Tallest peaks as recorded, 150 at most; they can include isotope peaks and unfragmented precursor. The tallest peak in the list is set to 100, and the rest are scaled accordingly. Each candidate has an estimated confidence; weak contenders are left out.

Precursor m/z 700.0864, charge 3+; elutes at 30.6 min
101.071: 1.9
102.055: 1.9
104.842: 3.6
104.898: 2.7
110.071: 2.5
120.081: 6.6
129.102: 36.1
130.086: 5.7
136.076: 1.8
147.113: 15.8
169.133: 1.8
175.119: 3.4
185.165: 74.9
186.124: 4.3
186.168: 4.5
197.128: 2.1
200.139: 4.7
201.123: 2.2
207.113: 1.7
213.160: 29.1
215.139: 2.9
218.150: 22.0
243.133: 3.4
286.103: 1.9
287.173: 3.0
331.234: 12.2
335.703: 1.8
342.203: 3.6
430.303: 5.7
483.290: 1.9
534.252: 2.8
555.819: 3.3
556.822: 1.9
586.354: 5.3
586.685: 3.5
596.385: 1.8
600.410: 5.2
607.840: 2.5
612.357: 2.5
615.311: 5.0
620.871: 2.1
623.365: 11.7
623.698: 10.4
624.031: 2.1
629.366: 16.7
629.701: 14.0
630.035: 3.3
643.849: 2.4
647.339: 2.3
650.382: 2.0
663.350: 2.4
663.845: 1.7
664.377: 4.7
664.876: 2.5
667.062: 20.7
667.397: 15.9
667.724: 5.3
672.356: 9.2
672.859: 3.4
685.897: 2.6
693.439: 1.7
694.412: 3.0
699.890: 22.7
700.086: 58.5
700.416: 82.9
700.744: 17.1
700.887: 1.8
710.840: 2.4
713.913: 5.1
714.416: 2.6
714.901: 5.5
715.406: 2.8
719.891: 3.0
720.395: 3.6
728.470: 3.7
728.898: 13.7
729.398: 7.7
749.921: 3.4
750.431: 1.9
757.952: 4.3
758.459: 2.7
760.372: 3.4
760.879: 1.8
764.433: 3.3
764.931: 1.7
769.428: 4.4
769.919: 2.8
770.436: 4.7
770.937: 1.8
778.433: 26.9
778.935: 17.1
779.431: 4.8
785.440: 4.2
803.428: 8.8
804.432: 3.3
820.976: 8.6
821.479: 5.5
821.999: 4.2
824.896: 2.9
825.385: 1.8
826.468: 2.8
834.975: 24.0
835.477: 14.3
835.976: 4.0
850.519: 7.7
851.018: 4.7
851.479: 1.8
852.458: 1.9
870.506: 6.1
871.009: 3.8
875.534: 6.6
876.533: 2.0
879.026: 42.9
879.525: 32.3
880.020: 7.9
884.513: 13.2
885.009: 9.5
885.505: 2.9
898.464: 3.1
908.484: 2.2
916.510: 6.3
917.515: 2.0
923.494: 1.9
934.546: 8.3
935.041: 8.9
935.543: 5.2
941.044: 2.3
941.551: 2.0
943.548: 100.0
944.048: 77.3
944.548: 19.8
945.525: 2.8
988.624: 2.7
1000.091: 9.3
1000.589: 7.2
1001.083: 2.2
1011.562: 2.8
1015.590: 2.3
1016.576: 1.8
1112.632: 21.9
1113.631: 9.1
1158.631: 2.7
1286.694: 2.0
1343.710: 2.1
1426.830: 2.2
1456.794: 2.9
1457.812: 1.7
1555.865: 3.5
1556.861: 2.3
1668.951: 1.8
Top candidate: VIEGGKERIQIFQGIVIAK (0.99)
Monoisotopic mass: 2097.2310 Da
Mass error: +3.0 ppm
Share of listed intensity explained: 77%
Bonds covered: 16 of 18
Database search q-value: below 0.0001
Protein's organism: Akkermansia muciniphila
Observed mass: 2097.237 Da
Order not shown by the fragments: R8-Q10
Peak labels: 147.113 y1, 218.150 y2, 331.234 y3, 430.303 y4, 600.410 y6, 728.470 y7, 875.534 y8, 988.624 y9, 693.439 y12++, 757.952 y13++, 821.999 y14++, 850.519 y15++, 879.026 y16++, 586.354 y16+++, 943.548 y17++, 629.366 y17+++, 1000.091 y18++, 667.062 y18+++, 213.160 b2, 342.203 b3, 555.819 b10++, 612.357 b11++, 685.897 b12++, 749.921 b13++, 1555.865 b14, 778.433 b14++, 1668.951 b15, 834.975 b15++, 884.513 b16++, 941.044 b17++, 129.102 y1-H2O, 130.086 y1-NH3, 200.139 y2-H2O, 201.123 y2-NH3, 870.506 y16-NH3++, 934.546 y17-H2O++, 851.479 b8-H2O, 852.458 b8-NH3, 769.428 b14-H2O++, 769.919 b14-NH3++, 826.468 b15-NH3++, 185.165 a2, 694.412 precursor-NH3+++, 700.086 precursor+++, 186.124 int(GK), 215.139 int(IE-CO), 243.133 int(IE), 101.071 imm. Q, 102.055 imm. E, 120.081 imm. F, 186.168 a2 iso1, 586.685 y16+++ iso1, 629.701 y17+++ iso1, 630.035 y17+++ iso2, 667.397 y18+++ iso1, 700.416 precursor+++ iso1, 700.744 precursor+++ iso2, 758.459 y13++ iso1, 778.935 b14++ iso1, 779.431 b14++ iso2, 835.477 b15++ iso1, 835.976 b15++ iso2, 851.018 y15++ iso1, 871.009 y16-NH3++ iso1, 876.533 y8 iso1, 879.525 y16++ iso1, 880.020 y16++ iso2, 885.009 b16++ iso1, 885.505 b16++ iso2, 935.041 y17-H2O++ iso1, 935.543 y17-H2O++ iso2, 941.551 b17++ iso1, 944.048 y17++ iso1, 944.548 y17++ iso2, 1000.589 y18++ iso1, 1001.083 y18++ iso2, 1556.861 b14 iso1

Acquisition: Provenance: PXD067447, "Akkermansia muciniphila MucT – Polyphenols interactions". Source species: Akkermansia muciniphila ATCC BAA-835. Sample conditions: strain: MucT (ATCC BAA-835); material: cells; medium: basal medium; treatment: vehicle control; time: 12 h. Digest: trypsin. Acquired on Orbitrap Exploris 480 with HCD.